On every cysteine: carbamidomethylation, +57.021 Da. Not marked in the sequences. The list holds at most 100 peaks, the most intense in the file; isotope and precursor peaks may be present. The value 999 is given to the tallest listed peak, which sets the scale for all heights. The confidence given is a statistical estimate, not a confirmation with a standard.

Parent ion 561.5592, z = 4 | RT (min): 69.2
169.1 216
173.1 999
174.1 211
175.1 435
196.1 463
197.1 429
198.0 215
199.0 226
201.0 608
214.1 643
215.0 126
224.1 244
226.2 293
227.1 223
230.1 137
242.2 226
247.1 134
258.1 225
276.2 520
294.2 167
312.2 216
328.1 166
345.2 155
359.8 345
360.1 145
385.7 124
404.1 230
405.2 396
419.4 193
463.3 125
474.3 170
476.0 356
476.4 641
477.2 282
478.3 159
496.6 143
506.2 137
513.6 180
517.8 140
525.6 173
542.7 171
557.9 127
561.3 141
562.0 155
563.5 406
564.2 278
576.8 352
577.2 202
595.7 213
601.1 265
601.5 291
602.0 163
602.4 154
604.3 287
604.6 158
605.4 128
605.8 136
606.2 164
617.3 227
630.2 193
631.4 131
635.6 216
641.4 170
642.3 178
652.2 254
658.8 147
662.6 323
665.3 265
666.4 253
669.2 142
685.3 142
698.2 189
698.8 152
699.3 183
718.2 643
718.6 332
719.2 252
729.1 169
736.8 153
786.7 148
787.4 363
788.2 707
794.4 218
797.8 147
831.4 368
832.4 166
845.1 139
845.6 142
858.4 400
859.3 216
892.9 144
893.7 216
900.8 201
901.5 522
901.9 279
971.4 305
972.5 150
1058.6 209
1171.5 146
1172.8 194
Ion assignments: [(175.1, "y1"), (276.2, "y2"), (405.2, "y3"), (476.4, "y4"), (604.3, "y5"), (718.2, "y6"), (359.8, "y6(2+)"), (831.4, "y7"), (787.4, "y13(2+)"), (845.1, "y14(2+)"), (901.5, "y15(2+)"), (1058.6, "y18(2+)"), (242.2, "b2"), (258.1, "y2-H2O"), (224.1, "b2-H2O"), (214.1, "a2"), (477.2, "y4 isotope"), (832.4, "y7 isotope")]
Best match: QLSLLDSRWEALLNKAETR (0.99)
PTMs: none | Calculated mass: 2242.2070 Da | Mass error: +0.3 ppm | Explained intensity: 27% | Bonds covered: 12 of 18 | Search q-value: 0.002 | Protein match: Dystonin (DST, Q03001) | Protein positions: 5474-5492 | Species: Homo sapiens | Measured neutral mass: 2242.208 Da

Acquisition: Derived from Homo sapiens. Recorded for this sample: strain: U2OS; material: cell lysate immunoprecipitate; treatment: neocarzinostatin; time: 30 min; antibody: S2P-RNAPII; extract: immunoprecipitation, on-bead digestion. Protease used: trypsin. Run on Orbitrap Fusion Lumos, fragmented with HCD. MS2 resolution: low (0.5 m/z tolerance).